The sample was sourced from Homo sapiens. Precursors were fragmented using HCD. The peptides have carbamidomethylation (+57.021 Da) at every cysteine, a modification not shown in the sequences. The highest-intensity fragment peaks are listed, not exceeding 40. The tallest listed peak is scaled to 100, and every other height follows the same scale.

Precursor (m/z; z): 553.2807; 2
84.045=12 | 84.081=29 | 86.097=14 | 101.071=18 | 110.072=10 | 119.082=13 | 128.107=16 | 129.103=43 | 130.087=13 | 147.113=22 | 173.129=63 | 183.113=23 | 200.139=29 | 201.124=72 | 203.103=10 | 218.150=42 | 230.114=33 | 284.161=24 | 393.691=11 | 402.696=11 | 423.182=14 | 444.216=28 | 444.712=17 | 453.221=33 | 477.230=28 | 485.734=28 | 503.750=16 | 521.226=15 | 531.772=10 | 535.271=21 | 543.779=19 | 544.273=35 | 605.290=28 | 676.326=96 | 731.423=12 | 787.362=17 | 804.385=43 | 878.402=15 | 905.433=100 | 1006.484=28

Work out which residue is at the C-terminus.
It is lysine (K).

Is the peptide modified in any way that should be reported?
No, none.

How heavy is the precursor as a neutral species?
Neutral mass: 1104.547 Da; formula: (m/z − 1.00728) × 2.

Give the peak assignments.
y1 +K 147.113; y2 +A 218.150; y5 +SGD 477.230; y6 +Q 605.290; y7 +A 676.326; y8 +Q 804.385; y8^2 402.696; y9 +T 905.433; y9^2 453.221; y10 +T 1006.484; b2 +VT 201.124; y1-H2O 129.103; y1-NH3 130.087; y2-H2O 200.139; y5-H2O^2 230.114; y8-NH3 787.362; y8-H2O^2 393.691; y9-H2O^2 444.216; y9-NH3^2 444.712; b2-H2O 183.113; b3-H2O 284.161; a2 173.129; precursor-H2O^2 544.273; internal TT 203.103; Q-NH3 immonium 84.045; K-NH3 immonium 84.081; Q immonium 101.071

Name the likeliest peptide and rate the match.
VTTQAQSGDAK 99%

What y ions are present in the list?
y1, y2, y5, y6, y7, y8, y9 and y10.

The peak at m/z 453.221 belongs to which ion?
At m/z 453.221: y9^2, corresponding to the last 9 residues (TQAQSGDAK), charge 2+.